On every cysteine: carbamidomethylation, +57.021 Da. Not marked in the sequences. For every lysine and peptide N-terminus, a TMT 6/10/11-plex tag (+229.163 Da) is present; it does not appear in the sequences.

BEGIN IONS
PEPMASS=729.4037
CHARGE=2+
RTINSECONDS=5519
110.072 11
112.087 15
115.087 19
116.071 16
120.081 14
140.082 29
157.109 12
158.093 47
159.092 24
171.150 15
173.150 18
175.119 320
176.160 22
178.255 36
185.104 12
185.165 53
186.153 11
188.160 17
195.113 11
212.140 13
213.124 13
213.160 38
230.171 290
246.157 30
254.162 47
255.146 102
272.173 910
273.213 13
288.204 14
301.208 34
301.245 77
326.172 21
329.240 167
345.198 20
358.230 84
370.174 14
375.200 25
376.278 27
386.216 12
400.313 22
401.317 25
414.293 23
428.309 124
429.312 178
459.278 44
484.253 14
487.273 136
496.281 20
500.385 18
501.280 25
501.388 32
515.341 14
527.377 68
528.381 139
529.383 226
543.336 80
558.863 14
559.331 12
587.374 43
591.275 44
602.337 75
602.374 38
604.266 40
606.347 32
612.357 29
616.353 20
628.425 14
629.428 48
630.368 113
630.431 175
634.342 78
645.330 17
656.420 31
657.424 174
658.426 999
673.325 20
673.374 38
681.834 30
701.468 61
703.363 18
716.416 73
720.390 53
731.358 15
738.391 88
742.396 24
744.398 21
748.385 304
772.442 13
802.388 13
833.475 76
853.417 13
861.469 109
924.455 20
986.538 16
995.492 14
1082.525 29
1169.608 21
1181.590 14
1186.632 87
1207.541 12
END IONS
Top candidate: QEFNLPLDPR
Confidence: firm
Chemical formula: C63[13C]4H105N16[15N]O19; Calculated mass: 1456.7877 Da; Precursor mass error: +3.5 ppm; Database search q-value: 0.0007; From protein: Methylated-DNA--protein-cysteine methyltransferase (Dhaf_1333, B8G271); Organism: Desulfitobacterium hafniense; Observed mass: 1456.793 Da; Order taken from the database: P6-D8
Identified fragments: 272.173 is y(2) | 175.119 is y(1) | 748.385 is b(4) | 230.171 is cleaved tag | 487.273 is b(2) | 861.469 is b(5) | 255.146 is y(2)-NH3 | 1186.632 is b(8) | 358.230 is b(1) | 634.342 is b(3) | 833.475 is a(5) | 720.390 is a(4) | 254.162 is y(2)-H2O | 158.093 is y(1)-NH3 | 459.278 is a(2) | 606.347 is a(3) | 326.172 is internal PLD | 1169.608 is b(8)-NH3 | 112.087 is imm(R-NH3) | 731.358 is b(4)-NH3 | 370.174 is y(3)-NH3 | 120.081 is imm(F) | 157.109 is y(1)-H2O

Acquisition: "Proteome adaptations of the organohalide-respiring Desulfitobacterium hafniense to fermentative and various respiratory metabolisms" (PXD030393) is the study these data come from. The specimen is from Desulfitobacterium hafniense DCB-2. Conditions of this sample: strain: DCB-2; material: cells; extract: OFF-Gel peptide fraction; fraction: 01. The protease here was trypsin. The peptide ions were fragmented by HCD; the mass spectrometer was Orbitrap Fusion Lumos.